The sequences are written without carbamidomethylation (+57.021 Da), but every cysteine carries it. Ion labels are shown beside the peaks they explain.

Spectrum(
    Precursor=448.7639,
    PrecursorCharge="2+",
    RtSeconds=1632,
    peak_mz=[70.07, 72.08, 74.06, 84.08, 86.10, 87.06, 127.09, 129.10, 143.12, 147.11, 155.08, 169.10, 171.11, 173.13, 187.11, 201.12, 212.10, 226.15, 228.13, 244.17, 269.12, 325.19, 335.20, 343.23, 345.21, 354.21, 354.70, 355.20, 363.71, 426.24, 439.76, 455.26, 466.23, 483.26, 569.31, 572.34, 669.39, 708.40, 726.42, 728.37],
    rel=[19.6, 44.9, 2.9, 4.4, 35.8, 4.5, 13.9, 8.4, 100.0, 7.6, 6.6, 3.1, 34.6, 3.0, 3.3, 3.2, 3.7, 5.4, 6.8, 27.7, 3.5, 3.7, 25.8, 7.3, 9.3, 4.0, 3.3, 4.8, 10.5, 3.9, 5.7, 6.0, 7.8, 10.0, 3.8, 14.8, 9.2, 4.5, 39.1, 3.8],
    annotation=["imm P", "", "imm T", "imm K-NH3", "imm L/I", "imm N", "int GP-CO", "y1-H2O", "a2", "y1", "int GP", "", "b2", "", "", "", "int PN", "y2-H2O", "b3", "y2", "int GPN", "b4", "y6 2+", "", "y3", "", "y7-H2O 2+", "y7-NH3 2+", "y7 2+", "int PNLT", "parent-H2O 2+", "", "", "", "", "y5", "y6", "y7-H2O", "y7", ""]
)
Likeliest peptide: GLGPNLTPK - very high
Modified residues: none; Calculated mass: 895.5127 Da; Error: +0.6 ppm; Bond coverage: 6 of 8; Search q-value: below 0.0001; Protein: Dolichyl-diphosphooligosaccharide--protein glycosyltransferase subunit WBP1 (SMACR_01348, A0A8S8ZQY6); Location: 85-93; Neutral mass: 895.513 Da

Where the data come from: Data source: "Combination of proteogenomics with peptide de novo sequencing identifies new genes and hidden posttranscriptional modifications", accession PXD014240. Species: Sordaria macrospora. The sample: strain: R19027 (wild type); genotype: wild type; genome: PRJNA391581; material: mycelium; time: 7 days; medium: BMM liquid medium; method: trypsin digestion, pH 8. The proteins had been digested by trypsin.